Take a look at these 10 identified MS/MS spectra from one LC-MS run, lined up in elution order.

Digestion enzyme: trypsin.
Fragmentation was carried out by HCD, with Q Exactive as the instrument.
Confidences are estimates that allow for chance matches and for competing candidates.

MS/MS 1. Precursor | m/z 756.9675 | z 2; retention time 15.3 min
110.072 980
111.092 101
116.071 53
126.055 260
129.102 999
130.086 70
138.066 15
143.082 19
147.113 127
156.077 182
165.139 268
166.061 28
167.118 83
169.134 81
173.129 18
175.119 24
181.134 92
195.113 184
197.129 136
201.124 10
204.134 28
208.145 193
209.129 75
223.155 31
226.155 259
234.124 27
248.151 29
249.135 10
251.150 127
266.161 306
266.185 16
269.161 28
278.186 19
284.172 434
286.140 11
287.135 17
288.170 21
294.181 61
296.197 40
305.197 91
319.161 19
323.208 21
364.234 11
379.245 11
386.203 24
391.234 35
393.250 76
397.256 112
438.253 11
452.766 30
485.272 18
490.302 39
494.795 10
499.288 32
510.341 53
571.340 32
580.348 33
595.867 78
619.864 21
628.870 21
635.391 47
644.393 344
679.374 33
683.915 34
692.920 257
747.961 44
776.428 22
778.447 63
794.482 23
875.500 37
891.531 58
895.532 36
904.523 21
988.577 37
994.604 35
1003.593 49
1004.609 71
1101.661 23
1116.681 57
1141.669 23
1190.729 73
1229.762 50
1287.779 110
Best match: KPPPVVTNAVIIHK
Match probability: 0.99
Not ruled out: none
Mods: none
Observed mass: 1511.920 Da
Annotation:
147.113 → y1 +K
284.172 → y2 +H
397.256 → y3 +I
510.341 → y4 +I
794.482 → y7 +NAV
895.532 → y8 +T
994.604 → y9 +V
1190.729 → y11 +PV
595.867 → y11^2+
1287.779 → y12 +P
644.393 → y12^2+
692.920 → y13^2+ +P
226.155 → b2 +KP
323.208 → b3 +P
904.523 → b9
452.766 → b9^2+
1003.593 → b10 +V
1116.681 → b11 +I
1229.762 → b12 +I
683.915 → b13^2+ +H
129.102 → y1-H2O
130.086 → y1-NH3
266.161 → y2-H2O
379.245 → y3-H2O
635.391 → y12-H2O^2+
208.145 → b2-H2O
209.129 → b2-NH3
305.197 → b3-H2O
747.961 → parent-H2O^2+
167.118 → internal PP-CO
169.134 → internal PV-CO
173.129 → internal VT-CO
195.113 → internal PP
197.129 → internal PV
201.124 → internal VT
223.155 → internal IH-CO
251.150 → internal IH
287.135 → internal TNA
294.181 → internal PPV
296.197 → internal PVV
364.234 → internal IIH
386.203 → internal VTNA
391.234 → internal PPPV
393.250 → internal PPVV
490.302 → internal PPPVV
110.072 → H immonium

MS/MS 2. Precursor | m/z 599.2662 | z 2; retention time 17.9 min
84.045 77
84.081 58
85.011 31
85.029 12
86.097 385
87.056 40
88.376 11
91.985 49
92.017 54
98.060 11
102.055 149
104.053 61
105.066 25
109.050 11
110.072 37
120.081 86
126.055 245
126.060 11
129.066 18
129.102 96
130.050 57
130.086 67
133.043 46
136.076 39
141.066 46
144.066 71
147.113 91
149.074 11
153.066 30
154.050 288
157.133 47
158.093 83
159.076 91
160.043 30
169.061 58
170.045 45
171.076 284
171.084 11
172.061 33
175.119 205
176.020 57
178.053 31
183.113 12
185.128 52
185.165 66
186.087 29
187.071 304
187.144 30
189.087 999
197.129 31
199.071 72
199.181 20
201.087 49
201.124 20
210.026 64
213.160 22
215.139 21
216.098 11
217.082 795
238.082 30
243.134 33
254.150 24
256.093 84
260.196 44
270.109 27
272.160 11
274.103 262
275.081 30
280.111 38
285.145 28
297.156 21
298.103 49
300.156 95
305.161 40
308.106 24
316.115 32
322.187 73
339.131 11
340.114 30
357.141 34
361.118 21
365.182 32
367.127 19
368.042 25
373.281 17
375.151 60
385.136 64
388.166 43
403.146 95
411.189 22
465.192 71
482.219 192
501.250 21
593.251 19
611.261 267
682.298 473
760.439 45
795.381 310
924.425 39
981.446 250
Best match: SEGELAEC(+57.02)FR
Match probability: 0.99
Not ruled out: none
Mods: carbamidomethylation on C8
Observed mass: 1196.518 Da
Annotation:
175.119 → y1 +R
322.187 → y2 +F
482.219 → y3 +C(+57.02)
611.261 → y4 +E
682.298 → y5 +A
795.381 → y6 +L
924.425 → y7 +E
981.446 → y8 +G
217.082 → b2 +SE
274.103 → b3 +G
403.146 → b4 +E
158.093 → y1-NH3
305.161 → y2-NH3
465.192 → y3-NH3
593.251 → y4-H2O
199.071 → b2-H2O
256.093 → b3-H2O
385.136 → b4-H2O
189.087 → a2
375.151 → a4
157.133 → internal LA-CO
159.076 → internal EG-CO
169.061 → internal EG-H2O
185.128 → internal LA
187.071 → internal EG
201.087 → internal AE
215.139 → internal EL-CO
243.134 → internal EL
280.111 → internal C(+57.02)F-CO
298.103 → internal EGE-H2O
300.156 → internal GEL
308.106 → internal C(+57.02)F
316.115 → internal EGE
361.118 → internal AEC(+57.02)
84.045 → E-H2O immonium
86.097 → L/I immonium
102.055 → E immonium
120.081 → F immonium
133.043 → C(cam) immonium

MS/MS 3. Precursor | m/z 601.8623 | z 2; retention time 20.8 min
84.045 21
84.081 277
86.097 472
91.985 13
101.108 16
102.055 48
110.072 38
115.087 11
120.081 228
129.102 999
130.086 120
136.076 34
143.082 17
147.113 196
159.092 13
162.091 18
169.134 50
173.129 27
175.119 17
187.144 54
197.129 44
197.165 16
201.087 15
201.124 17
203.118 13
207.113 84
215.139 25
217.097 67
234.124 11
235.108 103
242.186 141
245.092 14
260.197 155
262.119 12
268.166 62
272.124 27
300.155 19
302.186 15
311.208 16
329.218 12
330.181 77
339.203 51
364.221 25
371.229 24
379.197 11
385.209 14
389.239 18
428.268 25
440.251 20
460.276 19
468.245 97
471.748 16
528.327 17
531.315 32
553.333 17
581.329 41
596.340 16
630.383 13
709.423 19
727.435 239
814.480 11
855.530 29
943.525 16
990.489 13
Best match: FSLKPVAAELK
Match probability: 0.99
Not ruled out: none
Mods: none
Observed mass: 1201.710 Da
Annotation:
147.113 → y1 +K
260.197 → y2 +L
389.239 → y3 +E
460.276 → y4 +A
531.315 → y5 +A
630.383 → y6 +V
727.435 → y7 +P
364.221 → y7^2+
855.530 → y8 +K
428.268 → y8^2+
528.327 → y10^2+ +SL
235.108 → b2 +FS
814.480 → b8
943.525 → b9 +E
129.102 → y1-H2O
130.086 → y1-NH3
242.186 → y2-H2O
371.229 → y3-H2O
709.423 → y7-H2O
217.097 → b2-H2O
330.181 → b3-H2O
207.113 → a2
115.087 → internal AA-CO
143.082 → internal AA
169.134 → internal PV-CO
173.129 → internal SL-CO
197.129 → internal PV
201.087 → internal AE
201.124 → internal SL
268.166 → internal PVA
272.124 → internal AAE
311.208 → internal SLK-H2O
329.218 → internal SLK
339.203 → internal PVAA
385.209 → internal AAEL
468.245 → internal PVAAE
581.329 → internal PVAAEL
84.045 → E-H2O immonium
84.081 → K-NH3 immonium
86.097 → L/I immonium
101.108 → K immonium
102.055 → E immonium
120.081 → F immonium

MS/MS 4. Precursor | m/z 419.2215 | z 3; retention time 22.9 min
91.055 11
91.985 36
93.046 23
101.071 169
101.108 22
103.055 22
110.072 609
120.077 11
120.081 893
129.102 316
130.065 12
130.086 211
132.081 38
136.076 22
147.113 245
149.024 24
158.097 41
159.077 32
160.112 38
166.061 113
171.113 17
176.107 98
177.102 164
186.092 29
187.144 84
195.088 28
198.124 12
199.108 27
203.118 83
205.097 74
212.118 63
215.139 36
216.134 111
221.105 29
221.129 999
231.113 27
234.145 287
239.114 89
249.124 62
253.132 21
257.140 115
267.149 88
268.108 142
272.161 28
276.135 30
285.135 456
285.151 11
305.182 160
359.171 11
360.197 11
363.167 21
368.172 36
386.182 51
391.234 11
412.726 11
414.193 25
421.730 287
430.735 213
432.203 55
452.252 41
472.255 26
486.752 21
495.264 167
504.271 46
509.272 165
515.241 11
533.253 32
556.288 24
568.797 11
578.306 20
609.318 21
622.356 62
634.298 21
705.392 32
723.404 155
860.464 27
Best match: TFFHTIGFASK
Match probability: 0.99
Not ruled out: none
Mods: none
Observed mass: 1254.643 Da
Annotation:
147.113 → y1 +K
234.145 → y2 +S
305.182 → y3 +A
452.252 → y4 +F
509.272 → y5 +G
622.356 → y6 +I
723.404 → y7 +T
860.464 → y8 +H
430.735 → y8^2+
504.271 → y9^2+ +F
249.124 → b2 +TF
533.253 → b4 +FH
634.298 → b5 +T
129.102 → y1-H2O
130.086 → y1-NH3
216.134 → y2-H2O
705.392 → y7-H2O
421.730 → y8-H2O^2+
495.264 → y9-H2O^2+
568.797 → y10-H2O^2+
231.113 → b2-H2O
515.241 → b4-H2O
221.129 → a2
159.077 → internal AS
171.113 → internal IG
177.102 → internal GF-CO
187.144 → internal TI-CO
205.097 → internal GF
215.139 → internal TI
221.105 → internal HT-H2O
239.114 → internal HT
257.140 → internal FH-CO
272.161 → internal TIG
276.135 → internal GFA
285.135 → internal FH
363.167 → internal GFAS
368.172 → internal FHT-H2O
386.182 → internal FHT
432.203 → internal FFH
101.108 → K immonium
110.072 → H immonium
120.081 → F immonium

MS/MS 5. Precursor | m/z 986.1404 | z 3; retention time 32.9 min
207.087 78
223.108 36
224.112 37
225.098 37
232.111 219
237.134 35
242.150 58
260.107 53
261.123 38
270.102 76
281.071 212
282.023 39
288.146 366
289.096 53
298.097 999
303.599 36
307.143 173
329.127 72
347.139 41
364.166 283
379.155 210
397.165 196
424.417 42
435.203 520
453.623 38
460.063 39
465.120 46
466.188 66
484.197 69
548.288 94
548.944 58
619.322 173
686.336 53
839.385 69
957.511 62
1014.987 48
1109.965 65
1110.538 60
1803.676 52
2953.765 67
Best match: HC(+57.02)VSLGANLASVHSSADDQFLQAIAGC(+57.02)K
Match probability: 0.90
Not ruled out: none
Mods: carbamidomethylation on C2 and carbamidomethylation on C27
Observed mass: 2955.399 Da
Annotation:
307.143 → y2 +C(+57.02)K
364.166 → y3 +G
435.203 → y4 +A
548.288 → y5 +I
619.322 → y6 +A
298.097 → b2 +HC(+57.02)
397.165 → b3 +V
484.197 → b4 +S
839.385 → b8
1110.538 → b11 +LAS
347.139 → y3-NH3
379.155 → b3-H2O
466.188 → b4-H2O
270.102 → a2
207.087 → internal HS-H2O
225.098 → internal HS
232.111 → internal C(+57.02)V-CO
237.134 → internal VH
242.150 → internal LQ
260.107 → internal C(+57.02)V
289.096 → internal AGC(+57.02)

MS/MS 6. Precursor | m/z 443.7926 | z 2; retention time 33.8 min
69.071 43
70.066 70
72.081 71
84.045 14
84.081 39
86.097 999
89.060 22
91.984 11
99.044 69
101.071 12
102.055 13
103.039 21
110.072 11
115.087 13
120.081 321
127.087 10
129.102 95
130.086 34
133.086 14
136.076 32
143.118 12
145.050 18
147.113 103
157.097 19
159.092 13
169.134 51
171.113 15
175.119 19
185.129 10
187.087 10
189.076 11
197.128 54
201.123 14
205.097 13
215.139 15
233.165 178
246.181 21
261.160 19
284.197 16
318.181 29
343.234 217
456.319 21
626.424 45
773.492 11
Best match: IFGLLPVK
Match probability: 0.99
Not ruled out: none
Mods: none
Observed mass: 885.571 Da
Annotation:
147.113 → y1 +K
246.181 → y2 +V
343.234 → y3 +P
456.319 → y4 +L
626.424 → y6 +GL
773.492 → y7 +F
261.160 → b2 +IF
318.181 → b3 +G
129.102 → y1-H2O
130.086 → y1-NH3
233.165 → a2
143.118 → internal GL-CO
169.134 → internal PV-CO
171.113 → internal GL
197.128 → internal PV
205.097 → internal FG
284.197 → internal GLL
70.066 → P immonium
72.081 → V immonium
84.081 → K-NH3 immonium
86.097 → L/I immonium
120.081 → F immonium

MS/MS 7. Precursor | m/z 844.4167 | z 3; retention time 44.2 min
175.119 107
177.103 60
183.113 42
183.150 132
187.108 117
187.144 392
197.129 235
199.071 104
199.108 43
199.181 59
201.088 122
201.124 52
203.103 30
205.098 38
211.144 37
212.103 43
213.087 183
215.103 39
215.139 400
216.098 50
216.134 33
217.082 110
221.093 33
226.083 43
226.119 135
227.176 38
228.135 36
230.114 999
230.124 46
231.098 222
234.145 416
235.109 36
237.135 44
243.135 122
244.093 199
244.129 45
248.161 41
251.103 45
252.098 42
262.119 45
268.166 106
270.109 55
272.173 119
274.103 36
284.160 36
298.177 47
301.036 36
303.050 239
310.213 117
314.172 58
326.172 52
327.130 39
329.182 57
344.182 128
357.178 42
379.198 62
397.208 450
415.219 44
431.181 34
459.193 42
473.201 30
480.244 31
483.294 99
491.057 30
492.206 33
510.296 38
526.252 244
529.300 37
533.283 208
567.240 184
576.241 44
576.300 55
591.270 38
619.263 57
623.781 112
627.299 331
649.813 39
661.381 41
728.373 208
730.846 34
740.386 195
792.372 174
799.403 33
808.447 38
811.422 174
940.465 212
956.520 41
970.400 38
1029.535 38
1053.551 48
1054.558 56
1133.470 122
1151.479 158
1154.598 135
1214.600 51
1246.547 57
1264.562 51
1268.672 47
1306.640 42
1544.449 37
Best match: YGGGFHSTQDTILTLEALTEYSK
Match probability: 0.99
Not ruled out: none
Mods: none
Observed mass: 2530.228 Da
Annotation:
234.145 → y2 +SK
397.208 → y3 +Y
199.108 → y3^2+
526.252 → y4 +E
627.299 → y5 +T
740.386 → y6 +L
811.422 → y7 +A
940.465 → y8 +E
1053.551 → y9 +L
1154.598 → y10 +T
221.093 → b2 +YG
619.263 → b6
1151.479 → b11
576.241 → b11^2+
1264.562 → b12 +I
216.134 → y2-H2O
379.198 → y3-H2O
1133.470 → b11-H2O
567.240 → b11-H2O^2+
1246.547 → b12-H2O
623.781 → b12-H2O^2+
730.846 → b14-H2O^2+
591.270 → a6
262.119 → internal GGF
314.172 → internal LEA
326.172 → internal TLE-H2O
344.182 → internal TLE
415.219 → internal TLEA
1054.558 → y9 iso1

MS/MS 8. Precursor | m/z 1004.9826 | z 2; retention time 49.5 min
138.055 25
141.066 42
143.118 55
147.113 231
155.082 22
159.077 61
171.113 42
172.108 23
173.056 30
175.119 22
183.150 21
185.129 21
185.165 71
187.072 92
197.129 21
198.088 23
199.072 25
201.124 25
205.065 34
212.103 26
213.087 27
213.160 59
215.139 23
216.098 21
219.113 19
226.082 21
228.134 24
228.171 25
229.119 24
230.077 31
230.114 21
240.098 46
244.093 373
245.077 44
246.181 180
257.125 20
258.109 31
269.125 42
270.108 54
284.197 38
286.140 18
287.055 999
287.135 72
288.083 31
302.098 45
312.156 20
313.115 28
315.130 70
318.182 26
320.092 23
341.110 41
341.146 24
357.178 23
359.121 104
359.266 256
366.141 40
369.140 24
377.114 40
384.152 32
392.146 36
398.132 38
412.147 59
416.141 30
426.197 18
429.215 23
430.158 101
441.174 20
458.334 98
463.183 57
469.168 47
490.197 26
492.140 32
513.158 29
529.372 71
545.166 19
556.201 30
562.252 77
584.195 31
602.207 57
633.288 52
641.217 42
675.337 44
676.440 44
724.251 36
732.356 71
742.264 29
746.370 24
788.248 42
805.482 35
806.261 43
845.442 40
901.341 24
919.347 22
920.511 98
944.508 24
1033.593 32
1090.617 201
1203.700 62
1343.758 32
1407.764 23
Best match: AGDADGDGM(+15.99)IGIDEFAVLVK
Match probability: 0.99
Not ruled out: none
Mods: oxidation on M9
Observed mass: 2007.951 Da
Annotation:
147.113 → y1 +K
246.181 → y2 +V
359.266 → y3 +L
458.334 → y4 +V
529.372 → y5 +A
676.440 → y6 +F
805.482 → y7 +E
920.511 → y8 +D
1033.593 → y9 +I
1090.617 → y10 +G
1203.700 → y11 +I
1407.764 → y13 +GM(+15.99)
244.093 → b3 +AGD
315.130 → b4 +A
430.158 → b5 +D
602.207 → b7 +GD
806.261 → b9 +GM(+15.99)
919.347 → b10 +I
228.171 → y2-H2O
1343.758 → y13-CH4SO
226.082 → b3-H2O
412.147 → b5-H2O
469.168 → b6-H2O
584.195 → b7-H2O
641.217 → b8-H2O
742.264 → b9-CH4SO
788.248 → b9-H2O
901.341 → b10-H2O
216.098 → a3
287.135 → a4
230.077 → internal GDG
284.197 → internal IGI
286.140 → internal GID
288.083 → internal DGD
302.098 → internal DAD
318.182 → internal FAV
320.092 → internal DGM(+15.99)
359.121 → internal GDAD
377.114 → internal GDGM(+15.99)
392.146 → internal DEF
463.183 → internal DEFA

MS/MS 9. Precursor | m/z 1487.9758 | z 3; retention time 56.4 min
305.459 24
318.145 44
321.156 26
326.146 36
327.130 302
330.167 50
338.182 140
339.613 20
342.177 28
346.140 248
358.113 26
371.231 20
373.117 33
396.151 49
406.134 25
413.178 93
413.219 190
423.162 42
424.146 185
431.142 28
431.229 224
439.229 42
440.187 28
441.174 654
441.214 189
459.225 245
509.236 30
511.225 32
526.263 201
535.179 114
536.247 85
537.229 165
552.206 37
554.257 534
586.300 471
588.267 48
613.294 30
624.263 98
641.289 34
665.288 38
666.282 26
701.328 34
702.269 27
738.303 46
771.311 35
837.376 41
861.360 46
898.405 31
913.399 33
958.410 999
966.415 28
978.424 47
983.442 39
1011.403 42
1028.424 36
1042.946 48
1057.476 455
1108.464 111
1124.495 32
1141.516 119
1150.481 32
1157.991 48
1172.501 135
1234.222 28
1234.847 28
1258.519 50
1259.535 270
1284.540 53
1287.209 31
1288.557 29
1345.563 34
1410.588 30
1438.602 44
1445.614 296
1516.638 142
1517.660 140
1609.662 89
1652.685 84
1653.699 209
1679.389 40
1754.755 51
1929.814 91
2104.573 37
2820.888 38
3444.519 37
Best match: QFSLEPDNNISGGVEGEDC(+57.02)VVMESNTHAWSDVPC(+57.02)DFTYR
Match probability: 0.90
Not ruled out: none
Mods: carbamidomethylation on C19 and carbamidomethylation on C34
Observed mass: 4460.906 Da
Annotation:
338.182 → y2 +YR
439.229 → y3 +T
586.300 → y4 +F
701.328 → y5 +D
861.360 → y6 +C(+57.02)
958.410 → y7 +P
1057.476 → y8 +V
1172.501 → y9 +D
1259.535 → y10 +S
1445.614 → y11 +W
1516.638 → y12 +A
1653.699 → y13 +H
1754.755 → y14 +T
978.424 → y16^2+ +SN
1042.946 → y17^2+ +E
1108.464 → y18^2+ +M
1157.991 → y19^2+ +V
1652.685 → y29^2+
321.156 → y2-NH3
346.140 → b3-NH3
459.225 → b4-NH3
588.267 → b5-NH3
913.399 → b8-H2O
1028.424 → b9-NH3
1141.516 → b10-NH3
1929.814 → b35-H2O^2+
327.130 → internal PDN
330.167 → internal SLE
342.177 → internal NNI
373.117 → internal PC(+57.02)D
431.142 → internal EGED
440.187 → internal SNTH
441.174 → internal PDNN
554.257 → internal PDNNI
641.289 → internal PDNNIS

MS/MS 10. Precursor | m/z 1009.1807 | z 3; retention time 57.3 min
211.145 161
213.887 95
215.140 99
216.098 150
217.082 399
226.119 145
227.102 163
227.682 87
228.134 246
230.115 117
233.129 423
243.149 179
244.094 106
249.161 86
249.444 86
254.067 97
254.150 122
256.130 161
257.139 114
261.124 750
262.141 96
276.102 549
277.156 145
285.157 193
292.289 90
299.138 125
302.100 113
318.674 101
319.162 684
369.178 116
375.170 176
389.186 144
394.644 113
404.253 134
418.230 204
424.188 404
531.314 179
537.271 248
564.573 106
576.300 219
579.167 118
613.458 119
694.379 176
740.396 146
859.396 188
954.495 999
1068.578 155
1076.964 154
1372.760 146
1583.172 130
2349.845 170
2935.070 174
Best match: NLM(+15.99)QIDAGLGQVVATDTSQIPYYLVGDK
Match probability: 0.90
Not ruled out: none
Mods: oxidation on M3
Observed mass: 3024.520 Da
Annotation:
262.141 → y2 +DK
319.162 → y3 +G
418.230 → y4 +V
531.314 → y5 +L
694.379 → y6 +Y
954.495 → y8 +PY
228.134 → b2 +NL
375.170 → b3 +M(+15.99)
859.396 → b8
244.094 → internal DAG
285.157 → internal GQV
389.186 → internal LM(+15.99)Q
424.188 → internal PYY
537.271 → internal IPYY